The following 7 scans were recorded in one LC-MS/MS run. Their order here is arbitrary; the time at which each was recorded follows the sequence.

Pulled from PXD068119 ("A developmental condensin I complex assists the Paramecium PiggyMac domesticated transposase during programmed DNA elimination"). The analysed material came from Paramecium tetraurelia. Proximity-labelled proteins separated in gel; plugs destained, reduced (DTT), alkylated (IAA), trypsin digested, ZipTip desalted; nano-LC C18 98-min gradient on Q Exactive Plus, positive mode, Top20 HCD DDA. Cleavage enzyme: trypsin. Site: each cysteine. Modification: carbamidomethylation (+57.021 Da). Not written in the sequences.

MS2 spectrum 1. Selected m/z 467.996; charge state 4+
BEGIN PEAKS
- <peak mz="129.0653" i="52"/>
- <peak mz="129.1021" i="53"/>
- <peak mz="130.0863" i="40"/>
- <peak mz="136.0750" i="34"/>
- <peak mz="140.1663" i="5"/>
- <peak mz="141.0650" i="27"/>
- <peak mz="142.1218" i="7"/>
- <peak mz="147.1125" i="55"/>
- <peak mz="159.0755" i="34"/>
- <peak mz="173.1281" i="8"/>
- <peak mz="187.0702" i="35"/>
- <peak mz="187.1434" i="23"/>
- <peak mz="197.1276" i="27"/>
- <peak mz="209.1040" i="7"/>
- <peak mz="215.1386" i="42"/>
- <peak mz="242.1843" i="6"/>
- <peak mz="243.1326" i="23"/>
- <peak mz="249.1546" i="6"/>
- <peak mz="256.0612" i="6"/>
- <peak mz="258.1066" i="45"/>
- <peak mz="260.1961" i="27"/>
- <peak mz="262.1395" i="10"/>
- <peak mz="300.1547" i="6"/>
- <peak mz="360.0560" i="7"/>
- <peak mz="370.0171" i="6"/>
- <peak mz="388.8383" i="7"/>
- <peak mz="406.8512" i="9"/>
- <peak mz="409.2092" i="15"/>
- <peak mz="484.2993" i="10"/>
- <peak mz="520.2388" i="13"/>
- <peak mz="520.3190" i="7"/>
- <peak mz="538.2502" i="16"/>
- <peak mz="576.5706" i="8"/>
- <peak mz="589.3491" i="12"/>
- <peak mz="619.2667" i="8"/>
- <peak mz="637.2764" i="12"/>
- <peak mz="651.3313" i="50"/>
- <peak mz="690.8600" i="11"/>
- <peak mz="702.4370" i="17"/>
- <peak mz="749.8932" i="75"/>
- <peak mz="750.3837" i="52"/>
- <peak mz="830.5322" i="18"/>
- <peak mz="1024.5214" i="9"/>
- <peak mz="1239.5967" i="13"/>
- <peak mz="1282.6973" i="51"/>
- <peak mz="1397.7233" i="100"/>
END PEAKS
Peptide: AGELTDDEAHKITEVIK, high
Fragment annotation:
y12: 1397.7233
y13 2+: 749.8932
y1: 147.1125
y1-H2O: 129.1021
b2: 129.0653
y11: 1282.6973
b3: 258.1066
LT internal: 215.1386
y1-NH3: 130.0863
GE internal: 187.0702
GE-CO internal: 159.0755
y2: 260.1961
LT-H2O internal: 197.1276
EL internal: 243.1326
LT-CO internal: 187.1434
y7: 830.5322
y6: 702.4370
y5: 589.3491
y8 2+: 484.2993
AH internal: 209.1040
y2-H2O: 242.1843
GEL internal: 300.1547
tR = 42.8 min

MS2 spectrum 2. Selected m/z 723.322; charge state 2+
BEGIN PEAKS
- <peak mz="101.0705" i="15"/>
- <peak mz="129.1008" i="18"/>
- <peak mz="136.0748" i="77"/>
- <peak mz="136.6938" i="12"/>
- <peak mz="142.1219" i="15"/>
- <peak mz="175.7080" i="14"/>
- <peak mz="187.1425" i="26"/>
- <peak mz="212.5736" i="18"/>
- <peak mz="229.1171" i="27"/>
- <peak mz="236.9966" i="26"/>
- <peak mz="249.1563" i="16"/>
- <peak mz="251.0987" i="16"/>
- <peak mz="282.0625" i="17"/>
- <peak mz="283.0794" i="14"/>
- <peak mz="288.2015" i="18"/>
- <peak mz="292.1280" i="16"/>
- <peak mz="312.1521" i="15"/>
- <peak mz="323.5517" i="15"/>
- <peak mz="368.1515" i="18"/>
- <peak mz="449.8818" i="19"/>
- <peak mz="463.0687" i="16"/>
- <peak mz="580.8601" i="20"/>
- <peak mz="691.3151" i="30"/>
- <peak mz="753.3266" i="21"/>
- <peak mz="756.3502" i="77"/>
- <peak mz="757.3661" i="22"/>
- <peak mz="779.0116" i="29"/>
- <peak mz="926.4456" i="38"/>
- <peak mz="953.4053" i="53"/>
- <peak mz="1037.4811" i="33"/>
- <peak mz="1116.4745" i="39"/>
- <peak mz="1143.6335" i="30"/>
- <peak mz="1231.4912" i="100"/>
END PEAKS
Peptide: ITDYFDCQDLR, high
Fragment annotation:
y9: 1231.4912
imm. Y: 136.0748
y7: 953.4053
y8: 1116.4745
y5: 691.3151
a2: 187.1425
y2: 288.2015
b3-H2O: 312.1521
imm. Q: 101.0705
tR = 53.6 min

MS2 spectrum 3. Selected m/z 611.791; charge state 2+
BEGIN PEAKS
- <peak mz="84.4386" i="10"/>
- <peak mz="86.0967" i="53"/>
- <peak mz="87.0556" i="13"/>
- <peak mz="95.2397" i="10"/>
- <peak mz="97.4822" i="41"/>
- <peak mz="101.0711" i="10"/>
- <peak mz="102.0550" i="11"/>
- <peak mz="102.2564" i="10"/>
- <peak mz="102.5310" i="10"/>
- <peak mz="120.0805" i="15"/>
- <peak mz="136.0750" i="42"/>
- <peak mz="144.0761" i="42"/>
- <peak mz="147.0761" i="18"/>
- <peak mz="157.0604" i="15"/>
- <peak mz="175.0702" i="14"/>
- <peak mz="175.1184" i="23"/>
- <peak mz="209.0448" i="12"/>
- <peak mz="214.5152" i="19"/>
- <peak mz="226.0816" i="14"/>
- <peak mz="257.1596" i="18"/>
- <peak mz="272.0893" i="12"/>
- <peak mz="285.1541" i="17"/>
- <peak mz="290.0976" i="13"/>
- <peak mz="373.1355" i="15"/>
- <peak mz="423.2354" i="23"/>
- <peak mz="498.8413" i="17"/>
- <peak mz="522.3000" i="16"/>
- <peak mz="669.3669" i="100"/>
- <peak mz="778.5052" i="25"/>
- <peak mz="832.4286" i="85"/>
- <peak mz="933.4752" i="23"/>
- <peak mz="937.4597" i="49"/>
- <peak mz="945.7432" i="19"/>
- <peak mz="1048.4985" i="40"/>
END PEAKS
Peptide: SSDTYFVFTR, high
Fragment annotation:
y5: 669.3669
y6: 832.4286
imm. Y: 136.0750
y8: 1048.4985
y3: 423.2354
y1: 175.1184
y7: 933.4752
a2: 147.0761
y4: 522.3000
b4-H2O: 373.1355
imm. F: 120.0805
b2-H2O: 157.0604
b2: 175.0702
b3: 290.0976
b3-H2O: 272.0893
tR = 56.4 min

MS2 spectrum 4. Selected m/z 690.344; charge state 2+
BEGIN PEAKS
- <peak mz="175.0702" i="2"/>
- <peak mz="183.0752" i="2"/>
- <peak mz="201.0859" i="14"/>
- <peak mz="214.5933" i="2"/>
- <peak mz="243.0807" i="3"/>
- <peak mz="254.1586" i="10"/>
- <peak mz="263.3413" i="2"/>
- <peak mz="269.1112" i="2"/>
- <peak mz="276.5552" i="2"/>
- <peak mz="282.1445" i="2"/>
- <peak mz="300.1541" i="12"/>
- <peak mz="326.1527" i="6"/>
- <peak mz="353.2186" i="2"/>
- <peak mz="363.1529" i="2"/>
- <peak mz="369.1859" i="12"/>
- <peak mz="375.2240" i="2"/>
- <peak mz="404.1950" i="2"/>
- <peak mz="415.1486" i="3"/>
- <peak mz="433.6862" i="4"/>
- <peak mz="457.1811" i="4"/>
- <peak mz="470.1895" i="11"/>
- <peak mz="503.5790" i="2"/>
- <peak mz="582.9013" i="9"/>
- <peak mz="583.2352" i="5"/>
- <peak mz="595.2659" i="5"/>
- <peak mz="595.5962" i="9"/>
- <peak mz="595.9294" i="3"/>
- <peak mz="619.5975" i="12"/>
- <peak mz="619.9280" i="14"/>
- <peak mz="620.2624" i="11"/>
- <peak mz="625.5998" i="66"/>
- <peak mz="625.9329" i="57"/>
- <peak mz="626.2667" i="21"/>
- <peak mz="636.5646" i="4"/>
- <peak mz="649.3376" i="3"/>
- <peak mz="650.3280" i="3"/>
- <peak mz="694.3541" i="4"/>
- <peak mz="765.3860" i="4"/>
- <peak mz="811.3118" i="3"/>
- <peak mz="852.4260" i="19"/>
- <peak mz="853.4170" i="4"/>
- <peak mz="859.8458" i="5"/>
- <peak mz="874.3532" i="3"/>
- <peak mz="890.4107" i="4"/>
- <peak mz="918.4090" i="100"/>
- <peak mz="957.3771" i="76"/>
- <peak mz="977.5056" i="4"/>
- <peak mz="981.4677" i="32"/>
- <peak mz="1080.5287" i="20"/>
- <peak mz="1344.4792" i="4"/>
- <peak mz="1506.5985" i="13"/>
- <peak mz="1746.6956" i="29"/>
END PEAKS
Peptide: EAVVESALENYR, high
Fragment annotation:
y8: 981.4677
y9: 1080.5287
y7: 852.4260
b2: 201.0859
b3: 300.1541
y5: 694.3541
y6: 765.3860
b3-H2O: 282.1445
b2-H2O: 183.0752
tR = 49.6 min

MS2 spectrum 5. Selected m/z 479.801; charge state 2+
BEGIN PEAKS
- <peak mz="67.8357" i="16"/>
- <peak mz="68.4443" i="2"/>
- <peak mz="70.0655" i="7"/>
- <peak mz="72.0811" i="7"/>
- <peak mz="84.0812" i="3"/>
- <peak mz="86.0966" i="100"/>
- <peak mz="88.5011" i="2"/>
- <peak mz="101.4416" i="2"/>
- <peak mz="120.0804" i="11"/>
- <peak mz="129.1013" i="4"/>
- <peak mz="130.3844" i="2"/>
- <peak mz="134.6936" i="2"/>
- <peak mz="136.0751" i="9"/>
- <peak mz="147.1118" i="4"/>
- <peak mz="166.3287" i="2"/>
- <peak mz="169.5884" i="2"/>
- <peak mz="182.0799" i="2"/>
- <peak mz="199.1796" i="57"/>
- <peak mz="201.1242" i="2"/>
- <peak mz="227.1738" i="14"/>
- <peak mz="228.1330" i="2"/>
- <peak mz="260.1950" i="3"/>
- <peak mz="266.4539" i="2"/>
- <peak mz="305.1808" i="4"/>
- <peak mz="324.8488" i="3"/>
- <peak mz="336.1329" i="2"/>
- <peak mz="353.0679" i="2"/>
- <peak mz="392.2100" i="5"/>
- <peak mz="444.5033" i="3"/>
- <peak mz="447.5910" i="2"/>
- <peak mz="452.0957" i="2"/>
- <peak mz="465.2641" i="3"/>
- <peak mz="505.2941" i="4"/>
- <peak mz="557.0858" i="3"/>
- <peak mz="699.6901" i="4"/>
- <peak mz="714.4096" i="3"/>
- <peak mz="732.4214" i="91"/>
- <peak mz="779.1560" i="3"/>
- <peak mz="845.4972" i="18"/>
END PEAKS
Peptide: LLGGLLSGTK, high
Fragment annotation:
imm. L/I: 86.0966
y8: 732.4214
a2: 199.1796
y9: 845.4972
b2: 227.1738
y4: 392.2100
y1: 147.1118
y5: 505.2941
y1-H2O: 129.1013
y3: 305.1808
imm. K-NH3: 84.0812
y8-H2O: 714.4096
LGG internal: 228.1330
tR = 52.8 min

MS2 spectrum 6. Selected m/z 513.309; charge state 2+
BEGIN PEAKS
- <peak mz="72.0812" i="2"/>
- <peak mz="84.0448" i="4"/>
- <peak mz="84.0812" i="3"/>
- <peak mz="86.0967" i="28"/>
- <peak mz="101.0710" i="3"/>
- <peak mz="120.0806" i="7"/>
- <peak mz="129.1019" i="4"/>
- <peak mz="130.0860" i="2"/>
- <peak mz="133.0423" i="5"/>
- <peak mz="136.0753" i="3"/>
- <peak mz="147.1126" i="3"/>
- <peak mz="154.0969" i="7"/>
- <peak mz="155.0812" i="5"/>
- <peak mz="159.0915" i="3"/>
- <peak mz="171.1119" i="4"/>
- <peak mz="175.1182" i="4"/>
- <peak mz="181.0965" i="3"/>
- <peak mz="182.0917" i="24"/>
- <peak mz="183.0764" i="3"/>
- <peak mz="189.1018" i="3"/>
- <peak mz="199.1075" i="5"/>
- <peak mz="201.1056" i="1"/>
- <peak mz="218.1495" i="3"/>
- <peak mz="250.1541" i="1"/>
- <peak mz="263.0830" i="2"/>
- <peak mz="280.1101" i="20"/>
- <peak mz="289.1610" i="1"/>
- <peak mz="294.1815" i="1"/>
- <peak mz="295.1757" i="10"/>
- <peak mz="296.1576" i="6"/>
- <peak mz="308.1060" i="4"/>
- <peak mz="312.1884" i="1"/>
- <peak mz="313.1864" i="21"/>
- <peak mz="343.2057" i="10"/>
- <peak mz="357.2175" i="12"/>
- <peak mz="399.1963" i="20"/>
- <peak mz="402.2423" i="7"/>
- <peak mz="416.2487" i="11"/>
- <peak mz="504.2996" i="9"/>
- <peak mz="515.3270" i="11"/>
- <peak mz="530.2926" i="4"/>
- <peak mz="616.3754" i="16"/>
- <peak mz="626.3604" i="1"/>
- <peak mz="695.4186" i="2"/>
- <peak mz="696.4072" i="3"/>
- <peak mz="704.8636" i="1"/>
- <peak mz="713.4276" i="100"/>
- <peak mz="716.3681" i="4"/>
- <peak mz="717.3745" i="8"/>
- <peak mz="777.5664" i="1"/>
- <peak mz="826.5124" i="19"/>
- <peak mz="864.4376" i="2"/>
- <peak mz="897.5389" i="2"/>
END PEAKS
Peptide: QALPTIINR, high
Fragment annotation:
y6: 713.4276
imm. L/I: 86.0967
b2-H2O: 182.0917
b3: 313.1864
y7: 826.5124
y5: 616.3754
y6 2+: 357.2175
y4: 515.3270
b3-H2O: 295.1757
prec-H2O 2+: 504.2996
y3: 402.2423
b3-NH3: 296.1576
PT internal: 199.1075
y1: 175.1182
PT-CO internal: 171.1119
imm. Q-NH3: 84.0448
y6-NH3: 696.4072
b2-NH3: 183.0764
PT-H2O internal: 181.0965
a1: 101.0710
y6-H2O: 695.4186
LPT internal: 312.1884
y2: 289.1610
LPT-H2O internal: 294.1815
tR = 43.2 min

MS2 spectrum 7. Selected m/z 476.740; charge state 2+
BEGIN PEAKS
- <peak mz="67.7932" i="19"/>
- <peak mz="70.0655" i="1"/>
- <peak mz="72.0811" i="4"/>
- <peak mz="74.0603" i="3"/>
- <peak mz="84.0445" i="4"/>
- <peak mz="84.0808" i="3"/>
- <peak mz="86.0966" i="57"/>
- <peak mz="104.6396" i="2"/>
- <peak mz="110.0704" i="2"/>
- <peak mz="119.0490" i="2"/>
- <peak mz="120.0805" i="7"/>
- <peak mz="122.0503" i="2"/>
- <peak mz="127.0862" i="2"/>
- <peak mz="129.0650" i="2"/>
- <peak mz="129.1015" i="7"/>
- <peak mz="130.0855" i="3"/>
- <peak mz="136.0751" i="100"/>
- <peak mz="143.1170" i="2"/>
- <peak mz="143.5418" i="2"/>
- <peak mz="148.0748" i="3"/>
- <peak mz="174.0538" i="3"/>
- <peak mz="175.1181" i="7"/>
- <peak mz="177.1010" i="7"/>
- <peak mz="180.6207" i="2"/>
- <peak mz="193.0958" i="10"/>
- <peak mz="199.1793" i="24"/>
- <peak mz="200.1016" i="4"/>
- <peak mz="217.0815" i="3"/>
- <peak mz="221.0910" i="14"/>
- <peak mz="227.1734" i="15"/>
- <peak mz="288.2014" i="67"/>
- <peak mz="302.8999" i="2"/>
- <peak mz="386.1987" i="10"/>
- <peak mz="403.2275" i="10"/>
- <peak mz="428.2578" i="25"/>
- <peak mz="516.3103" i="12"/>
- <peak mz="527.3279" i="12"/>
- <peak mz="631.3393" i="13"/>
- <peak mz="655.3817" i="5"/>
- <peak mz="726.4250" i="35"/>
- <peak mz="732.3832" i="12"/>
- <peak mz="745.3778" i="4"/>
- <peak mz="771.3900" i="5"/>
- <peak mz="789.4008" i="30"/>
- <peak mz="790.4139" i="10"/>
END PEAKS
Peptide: YGTDLDIR, high
Fragment annotation:
imm. Y: 136.0751
y2: 288.2014
imm. L/I: 86.0966
y7: 789.4008
b2: 221.0910
y5: 631.3393
y4: 516.3103
y6: 732.3832
a2: 193.0958
y3-NH3: 386.1987
y3: 403.2275
y1: 175.1181
y7-H2O: 771.3900
imm. T: 74.0603
TD internal: 217.0815
tR = 36.8 min